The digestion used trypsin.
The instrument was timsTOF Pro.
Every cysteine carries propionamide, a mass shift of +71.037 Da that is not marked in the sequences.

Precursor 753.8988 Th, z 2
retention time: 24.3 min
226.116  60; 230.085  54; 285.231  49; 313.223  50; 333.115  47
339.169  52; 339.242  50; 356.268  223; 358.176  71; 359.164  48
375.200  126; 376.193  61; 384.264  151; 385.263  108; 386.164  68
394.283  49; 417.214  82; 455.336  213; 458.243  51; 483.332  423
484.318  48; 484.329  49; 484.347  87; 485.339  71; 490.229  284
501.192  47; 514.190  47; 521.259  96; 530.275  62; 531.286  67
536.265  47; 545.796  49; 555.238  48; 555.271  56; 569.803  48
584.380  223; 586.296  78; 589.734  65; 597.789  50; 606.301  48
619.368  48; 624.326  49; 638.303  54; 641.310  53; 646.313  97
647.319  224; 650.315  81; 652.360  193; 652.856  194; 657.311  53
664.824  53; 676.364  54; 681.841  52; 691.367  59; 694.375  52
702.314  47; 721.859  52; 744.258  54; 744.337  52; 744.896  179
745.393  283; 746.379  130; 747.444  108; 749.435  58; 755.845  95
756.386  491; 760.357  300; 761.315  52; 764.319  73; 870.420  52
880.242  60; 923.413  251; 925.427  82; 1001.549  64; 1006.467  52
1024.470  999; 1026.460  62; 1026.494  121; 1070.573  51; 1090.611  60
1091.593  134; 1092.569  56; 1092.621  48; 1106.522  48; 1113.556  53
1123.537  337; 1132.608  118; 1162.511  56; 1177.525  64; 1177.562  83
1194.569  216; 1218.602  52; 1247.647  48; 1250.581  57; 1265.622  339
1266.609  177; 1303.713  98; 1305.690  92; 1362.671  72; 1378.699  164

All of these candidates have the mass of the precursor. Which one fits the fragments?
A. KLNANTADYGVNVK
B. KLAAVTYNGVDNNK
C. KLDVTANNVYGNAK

Option: B; peptide: KLAAVTYNGVDNNK. A count of matched b and y ions gives 2 for A, 17 for B and 2 for C.

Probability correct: 0.99
Assignments: 285.231 a(3), 313.223 b(3), 356.268 a(4), 358.176 y(3)-NH3, 375.200 y(3), 384.264 b(4), 455.336 a(5), 483.332 b(5), 490.229 y(4), 584.380 b(6), 597.789 y(11)++, 646.313 y(6), 744.896 precursor-H2O++, 745.393 precursor-NH3++, 747.444 b(7), 760.357 y(7), 923.413 y(8), 1006.467 y(9)-H2O, 1024.470 y(9), 1106.522 y(10)-NH3, 1123.537 y(10), 1132.608 b(11), 1177.562 y(11)-NH3, 1194.569 y(11), 1265.622 y(12), 1378.699 y(13)